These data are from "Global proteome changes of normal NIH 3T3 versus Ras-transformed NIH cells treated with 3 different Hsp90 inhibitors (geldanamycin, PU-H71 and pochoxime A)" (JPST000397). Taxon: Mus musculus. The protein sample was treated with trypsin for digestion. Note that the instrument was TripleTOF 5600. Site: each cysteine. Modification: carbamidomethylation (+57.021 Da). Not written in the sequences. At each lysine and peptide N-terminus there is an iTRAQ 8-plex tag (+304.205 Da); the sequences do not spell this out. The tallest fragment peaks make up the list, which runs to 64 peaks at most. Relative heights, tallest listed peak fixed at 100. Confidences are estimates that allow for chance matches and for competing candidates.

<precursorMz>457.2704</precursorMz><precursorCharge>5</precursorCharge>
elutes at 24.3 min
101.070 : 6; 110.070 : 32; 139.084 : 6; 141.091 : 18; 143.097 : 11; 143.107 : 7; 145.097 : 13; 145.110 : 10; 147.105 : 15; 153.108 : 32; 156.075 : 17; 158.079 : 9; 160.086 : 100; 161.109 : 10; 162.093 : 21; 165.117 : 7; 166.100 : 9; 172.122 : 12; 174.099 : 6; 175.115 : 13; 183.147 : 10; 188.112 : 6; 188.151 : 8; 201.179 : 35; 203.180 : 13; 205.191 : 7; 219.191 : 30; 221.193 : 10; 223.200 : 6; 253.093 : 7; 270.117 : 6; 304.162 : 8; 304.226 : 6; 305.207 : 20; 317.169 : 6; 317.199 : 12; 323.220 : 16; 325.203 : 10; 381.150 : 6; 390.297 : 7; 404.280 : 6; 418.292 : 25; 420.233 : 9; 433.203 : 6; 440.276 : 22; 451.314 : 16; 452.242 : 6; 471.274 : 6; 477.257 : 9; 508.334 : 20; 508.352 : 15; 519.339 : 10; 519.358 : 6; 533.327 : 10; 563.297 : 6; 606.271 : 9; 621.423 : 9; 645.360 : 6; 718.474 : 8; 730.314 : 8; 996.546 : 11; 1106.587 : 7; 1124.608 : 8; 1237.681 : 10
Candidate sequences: {"LTPQHDQIQAQPLGK": "90%"}
Modifications: only the fixed ones
Calculated mass: 2281.3004 Da
Precursor mass error: +6.7 ppm
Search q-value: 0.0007
Taxon: Mus musculus
Residues whose order the peaks leave open: P3-D6, Q9-Q11
Peak identities: 451.31 [y1]; 508.33 [y2]; 621.42 [y3]; 718.47 [y4]; 418.29 [b1]; 519.34 [b2]; 996.55 [b6]; 1124.61 [b7]; 1237.68 [b8]; 1106.59 [b7-18]; 390.30 [a1]; 101.07 [imm Q]; 110.07 [imm H]